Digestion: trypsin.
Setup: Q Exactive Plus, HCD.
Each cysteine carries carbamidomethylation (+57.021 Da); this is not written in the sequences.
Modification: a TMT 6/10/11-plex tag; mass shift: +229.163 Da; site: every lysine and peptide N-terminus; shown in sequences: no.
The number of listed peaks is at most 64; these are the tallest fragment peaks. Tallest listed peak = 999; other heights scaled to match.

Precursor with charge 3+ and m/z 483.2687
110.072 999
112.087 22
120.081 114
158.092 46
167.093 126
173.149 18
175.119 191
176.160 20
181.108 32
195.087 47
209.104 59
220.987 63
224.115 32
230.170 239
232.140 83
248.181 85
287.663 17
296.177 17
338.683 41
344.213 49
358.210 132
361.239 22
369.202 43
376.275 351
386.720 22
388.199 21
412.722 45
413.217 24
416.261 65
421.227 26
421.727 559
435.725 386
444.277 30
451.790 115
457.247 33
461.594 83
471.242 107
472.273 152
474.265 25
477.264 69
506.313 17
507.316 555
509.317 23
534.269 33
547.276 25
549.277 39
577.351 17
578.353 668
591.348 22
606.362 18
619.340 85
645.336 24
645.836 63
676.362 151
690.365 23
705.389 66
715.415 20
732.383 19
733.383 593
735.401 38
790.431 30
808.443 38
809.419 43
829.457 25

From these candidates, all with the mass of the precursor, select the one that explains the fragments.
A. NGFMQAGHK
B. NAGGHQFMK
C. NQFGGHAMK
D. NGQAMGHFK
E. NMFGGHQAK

C - NQFGGHAMK.

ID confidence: almost certain
Marked peaks: 376.275 [y1] | 507.316 [y2] | 578.353 [y3] | 715.415 [y4] | 358.210 [y4++] | 386.720 [y5++] | 829.457 [y6] | 344.213 [b1] | 472.273 [b2] | 619.340 [b3] | 676.362 [b4] | 733.383 [b5] | 435.725 [b6++] | 471.242 [b7++] | 444.277 [a2] | 591.348 [a3] | 705.389 [a5] | 477.264 [precursor-H2O+++] | 167.093 [int GH-CO] | 181.108 [int HA-CO] | 195.087 [int GH] | 209.104 [int HA] | 110.072 [imm. H] | 120.081 [imm. F] | 230.170 [intact tag]